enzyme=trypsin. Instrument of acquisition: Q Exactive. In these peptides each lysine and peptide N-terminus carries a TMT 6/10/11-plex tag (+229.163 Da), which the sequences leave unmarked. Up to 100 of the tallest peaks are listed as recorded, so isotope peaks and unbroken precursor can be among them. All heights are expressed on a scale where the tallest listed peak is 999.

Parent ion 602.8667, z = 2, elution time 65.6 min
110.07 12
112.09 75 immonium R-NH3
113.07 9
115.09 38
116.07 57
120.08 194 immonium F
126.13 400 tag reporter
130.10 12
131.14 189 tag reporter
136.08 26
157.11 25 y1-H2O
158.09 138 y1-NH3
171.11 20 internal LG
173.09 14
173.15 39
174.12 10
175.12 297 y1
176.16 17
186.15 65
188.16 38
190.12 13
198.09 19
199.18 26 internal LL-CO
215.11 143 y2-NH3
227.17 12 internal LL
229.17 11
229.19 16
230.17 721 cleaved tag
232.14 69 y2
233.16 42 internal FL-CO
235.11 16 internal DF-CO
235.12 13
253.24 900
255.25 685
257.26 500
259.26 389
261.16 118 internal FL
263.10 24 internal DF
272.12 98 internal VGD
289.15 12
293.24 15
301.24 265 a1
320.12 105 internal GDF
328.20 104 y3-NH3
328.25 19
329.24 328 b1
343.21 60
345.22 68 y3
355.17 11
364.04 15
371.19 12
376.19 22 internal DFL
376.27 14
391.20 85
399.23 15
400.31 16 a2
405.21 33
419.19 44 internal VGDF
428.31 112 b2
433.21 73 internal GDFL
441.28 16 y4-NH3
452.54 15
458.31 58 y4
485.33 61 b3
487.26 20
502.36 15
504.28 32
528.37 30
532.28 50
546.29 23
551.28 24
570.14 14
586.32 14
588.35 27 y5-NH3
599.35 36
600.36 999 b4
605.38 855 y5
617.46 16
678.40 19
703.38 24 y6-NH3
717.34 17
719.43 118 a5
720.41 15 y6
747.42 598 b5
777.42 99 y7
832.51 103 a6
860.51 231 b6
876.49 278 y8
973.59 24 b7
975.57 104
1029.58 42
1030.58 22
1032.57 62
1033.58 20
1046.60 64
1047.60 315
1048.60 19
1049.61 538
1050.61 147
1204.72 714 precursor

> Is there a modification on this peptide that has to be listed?
No, none.

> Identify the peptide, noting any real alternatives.
VVGDFLLGR
Confidence in the match: 99%

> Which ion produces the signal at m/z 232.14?
m/z 232.14 is assigned as y2, that is, the last 2 residues (GR), charge 1+.

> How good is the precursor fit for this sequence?
Against the calculated m/z of 602.8662, the error is +0.8 ppm.